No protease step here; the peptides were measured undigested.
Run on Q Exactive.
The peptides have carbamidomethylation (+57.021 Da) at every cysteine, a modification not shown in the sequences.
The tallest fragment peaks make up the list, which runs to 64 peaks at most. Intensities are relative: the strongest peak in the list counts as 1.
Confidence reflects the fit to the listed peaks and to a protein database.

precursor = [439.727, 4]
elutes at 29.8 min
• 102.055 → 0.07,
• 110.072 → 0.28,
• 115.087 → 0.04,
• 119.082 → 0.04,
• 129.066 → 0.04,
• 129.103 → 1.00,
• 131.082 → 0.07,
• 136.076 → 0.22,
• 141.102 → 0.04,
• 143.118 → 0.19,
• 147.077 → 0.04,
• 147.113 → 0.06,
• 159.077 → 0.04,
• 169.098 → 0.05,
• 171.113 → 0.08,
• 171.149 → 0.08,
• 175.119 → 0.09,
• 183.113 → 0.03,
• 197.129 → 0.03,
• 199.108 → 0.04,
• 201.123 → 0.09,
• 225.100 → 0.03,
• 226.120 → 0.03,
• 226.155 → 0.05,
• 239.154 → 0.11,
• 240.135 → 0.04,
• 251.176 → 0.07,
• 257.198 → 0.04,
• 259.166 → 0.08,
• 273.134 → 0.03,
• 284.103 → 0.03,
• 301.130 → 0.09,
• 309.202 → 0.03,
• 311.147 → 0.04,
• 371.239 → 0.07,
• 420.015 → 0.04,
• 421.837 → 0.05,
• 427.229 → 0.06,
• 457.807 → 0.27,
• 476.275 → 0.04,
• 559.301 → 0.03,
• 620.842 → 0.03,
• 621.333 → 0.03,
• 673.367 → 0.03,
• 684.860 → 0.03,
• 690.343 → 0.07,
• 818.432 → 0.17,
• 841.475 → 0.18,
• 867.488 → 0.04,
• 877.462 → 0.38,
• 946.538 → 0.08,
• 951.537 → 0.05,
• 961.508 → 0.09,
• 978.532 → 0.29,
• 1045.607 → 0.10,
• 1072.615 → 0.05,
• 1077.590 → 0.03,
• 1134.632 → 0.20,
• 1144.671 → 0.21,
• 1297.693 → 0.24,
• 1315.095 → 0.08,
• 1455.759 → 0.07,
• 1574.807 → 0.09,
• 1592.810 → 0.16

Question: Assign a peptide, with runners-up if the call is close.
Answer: YHSAYGVHGSKHRTR
P(correct): 0.99

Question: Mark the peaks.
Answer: {"H immonium": 110.072, "Y immonium": 136.076, "y1": 175.119, "a2": 273.134, "b2": 301.130, "y10-NH3(2+)": 559.301, "y12(2+)": 684.860, "y7": 841.475, "y8-NH3": 961.508, "y8": 978.532, "y9": 1077.590, "y10": 1134.632, "y11": 1297.693, "y13": 1455.759, "y14-H2O": 1574.807, "y14": 1592.810}

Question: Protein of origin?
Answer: Protein YIF1A (Yif1a, Q91XB7), residues 3 to 17.

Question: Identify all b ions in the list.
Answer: b2.